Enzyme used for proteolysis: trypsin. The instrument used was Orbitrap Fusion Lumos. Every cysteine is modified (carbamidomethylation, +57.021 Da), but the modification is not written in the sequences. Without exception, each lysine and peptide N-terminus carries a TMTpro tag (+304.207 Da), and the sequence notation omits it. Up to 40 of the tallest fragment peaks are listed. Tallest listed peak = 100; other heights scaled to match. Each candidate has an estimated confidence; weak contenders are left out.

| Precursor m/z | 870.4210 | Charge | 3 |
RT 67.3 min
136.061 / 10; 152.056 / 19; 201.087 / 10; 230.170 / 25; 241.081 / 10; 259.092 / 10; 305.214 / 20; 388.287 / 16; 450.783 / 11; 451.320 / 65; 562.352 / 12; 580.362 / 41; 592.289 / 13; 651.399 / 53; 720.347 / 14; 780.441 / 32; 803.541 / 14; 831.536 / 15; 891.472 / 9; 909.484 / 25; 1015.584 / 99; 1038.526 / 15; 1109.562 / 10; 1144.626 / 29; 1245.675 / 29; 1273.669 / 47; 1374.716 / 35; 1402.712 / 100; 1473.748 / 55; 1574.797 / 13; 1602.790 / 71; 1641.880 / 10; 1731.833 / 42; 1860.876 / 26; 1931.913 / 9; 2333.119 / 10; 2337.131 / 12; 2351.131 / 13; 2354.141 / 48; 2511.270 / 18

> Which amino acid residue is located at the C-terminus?
Lysine, i.e. K.

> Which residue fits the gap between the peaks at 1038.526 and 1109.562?
Peak-to-peak difference 71.036; matches alanine (A), residue mass 71.037.

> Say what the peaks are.
y1+ +K	451.320
y2+ +E	580.362
y3+ +A	651.399
y4+ +E	780.441
y5+ +E	909.484
y6+ +E	1038.526
y7+ +A	1109.562
b5+	831.536
y2-H2O+	562.352
y5-H2O+	891.472
b6-H3PO4++	450.783
b7-H3PO4+	1015.584
b8-H3PO4+	1144.626
b9-H3PO4+	1273.669
b10-H3PO4+	1402.712
b11-H3PO4+	1473.748
b12-H3PO4+	1602.790
b13-H3PO4+	1731.833
b14-H3PO4+	1860.876
b15-H3PO4+	1931.913
a5+	803.541
internal-EA	201.087
internal-EE-H2O	241.081
internal-EE	259.092
cleaved tag	305.214

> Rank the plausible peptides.
RSLAVS[+79.9663]DEEEAEEEAEK
Match confidence: 0.99
Competing matches: none in contention